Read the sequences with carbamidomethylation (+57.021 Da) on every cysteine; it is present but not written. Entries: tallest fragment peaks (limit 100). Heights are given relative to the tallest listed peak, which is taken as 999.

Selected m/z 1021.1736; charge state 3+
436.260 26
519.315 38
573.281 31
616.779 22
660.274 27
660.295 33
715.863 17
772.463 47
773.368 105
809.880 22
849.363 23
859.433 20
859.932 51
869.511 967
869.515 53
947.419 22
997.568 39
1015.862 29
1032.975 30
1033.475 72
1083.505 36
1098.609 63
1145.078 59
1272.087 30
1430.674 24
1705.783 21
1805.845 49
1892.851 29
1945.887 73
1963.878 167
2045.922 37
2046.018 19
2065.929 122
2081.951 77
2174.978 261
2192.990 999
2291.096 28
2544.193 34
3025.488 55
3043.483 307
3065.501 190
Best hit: KDGETELPDM(+15.99)VISGESTSATQPPGVTTLGK
Estimated confidence: fairly high, 90%
Alternative assignments: none found
Formula: C128H213N33O51S; Theoretical neutral mass: 3060.4809 Da; Precursor mass error: +5.9 ppm; Bond coverage: 10 of 29; Precursor neutral mass: 3060.499 Da; Stretches of unproven order: K1-E6, P8-I12, S13-T17, P23-V25, T26-K30
Peak identities: y5 = 519.315 | y8 = 772.463 | y9 = 869.511 | y10 = 997.568 | y11 = 1098.609 | y18++ = 859.433 | y23++ = 1145.078 | b6 = 660.274 | b7 = 773.368 | b17 = 1805.845 | b18 = 1892.851 | b19 = 1963.878 | b20++ = 1032.975 | b21 = 2192.990 | b25++ = 1272.087 | b19-H2O = 1945.887 | b21-H2O = 2174.978 | b20++ 13C = 1033.475

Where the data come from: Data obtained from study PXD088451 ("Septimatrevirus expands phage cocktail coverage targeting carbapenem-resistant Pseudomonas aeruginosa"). Protease for the digest: trypsin. Spectra from timsTOF HT.